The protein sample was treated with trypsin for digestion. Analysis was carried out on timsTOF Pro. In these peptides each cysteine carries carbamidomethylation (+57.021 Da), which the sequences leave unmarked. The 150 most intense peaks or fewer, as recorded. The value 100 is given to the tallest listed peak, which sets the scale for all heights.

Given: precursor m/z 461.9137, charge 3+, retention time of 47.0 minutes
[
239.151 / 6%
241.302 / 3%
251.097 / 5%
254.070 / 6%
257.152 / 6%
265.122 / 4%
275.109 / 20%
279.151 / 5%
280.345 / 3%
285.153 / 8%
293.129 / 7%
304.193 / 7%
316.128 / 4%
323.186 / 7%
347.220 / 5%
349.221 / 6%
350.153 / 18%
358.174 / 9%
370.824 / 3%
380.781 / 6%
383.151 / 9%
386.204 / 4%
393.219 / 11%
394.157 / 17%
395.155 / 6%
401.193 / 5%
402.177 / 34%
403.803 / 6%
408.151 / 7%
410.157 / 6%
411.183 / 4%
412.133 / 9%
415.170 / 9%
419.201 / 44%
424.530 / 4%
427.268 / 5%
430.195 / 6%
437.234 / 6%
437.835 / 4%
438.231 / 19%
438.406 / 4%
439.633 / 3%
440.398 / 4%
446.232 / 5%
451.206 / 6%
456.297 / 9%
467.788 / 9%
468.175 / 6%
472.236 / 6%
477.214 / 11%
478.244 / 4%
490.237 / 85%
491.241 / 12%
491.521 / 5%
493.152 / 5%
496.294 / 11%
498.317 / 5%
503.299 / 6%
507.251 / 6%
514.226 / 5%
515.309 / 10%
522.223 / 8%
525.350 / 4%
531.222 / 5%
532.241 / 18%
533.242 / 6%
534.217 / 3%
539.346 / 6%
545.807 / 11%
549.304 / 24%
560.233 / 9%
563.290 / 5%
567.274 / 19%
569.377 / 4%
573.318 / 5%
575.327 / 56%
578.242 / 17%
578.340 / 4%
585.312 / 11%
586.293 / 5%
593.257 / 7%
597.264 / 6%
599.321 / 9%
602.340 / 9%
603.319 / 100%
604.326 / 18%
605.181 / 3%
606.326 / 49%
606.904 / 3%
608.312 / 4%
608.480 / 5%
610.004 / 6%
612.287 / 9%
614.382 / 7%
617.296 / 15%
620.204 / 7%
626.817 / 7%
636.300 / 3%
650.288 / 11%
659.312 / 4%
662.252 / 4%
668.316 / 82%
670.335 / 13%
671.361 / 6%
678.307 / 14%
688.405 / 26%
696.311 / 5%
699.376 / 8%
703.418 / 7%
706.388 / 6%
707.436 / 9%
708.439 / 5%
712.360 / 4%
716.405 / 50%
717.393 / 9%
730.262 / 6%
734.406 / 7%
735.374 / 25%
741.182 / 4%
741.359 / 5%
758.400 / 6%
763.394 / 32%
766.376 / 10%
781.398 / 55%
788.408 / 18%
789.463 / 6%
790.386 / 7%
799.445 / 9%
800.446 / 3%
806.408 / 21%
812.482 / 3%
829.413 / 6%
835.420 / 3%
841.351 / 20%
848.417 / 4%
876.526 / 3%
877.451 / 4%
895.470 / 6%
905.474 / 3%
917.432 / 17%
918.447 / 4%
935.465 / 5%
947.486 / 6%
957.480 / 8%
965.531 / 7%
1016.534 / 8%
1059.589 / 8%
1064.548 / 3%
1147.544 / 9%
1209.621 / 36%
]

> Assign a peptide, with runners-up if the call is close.
RFDALLTEYQK
Estimated probability: 99%

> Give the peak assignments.
603.32  b5
490.24  b4
668.32  y5
575.33  a5
781.40  y6
716.41  b6
419.20  b3
1209.62  y10-H2O
402.18  b3-NH3
763.39  y6-H2O
688.41  a6
438.23  y3
567.27  y4
604.33  b5 13C
394.16  int(TEY)
491.24  b4 13C
585.31  b5-H2O
799.45  b7-H2O
699.38  b6-NH3
965.53  y8
401.19  b3-H2O
586.29  b5-NH3
877.45  y7-NH3
800.45  b7-H2O 13C

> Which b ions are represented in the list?
b3, b4, b5 and b6.

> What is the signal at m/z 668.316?
That's y5 at m/z 668.316, in other words the last 5 residues (TEYQK), charge 1+.

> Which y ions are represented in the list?
y3, y4, y5, y6 and y8.

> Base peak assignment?
Identity of m/z 603.319: b5 - the first 5 residues (RFDAL), charge 1+.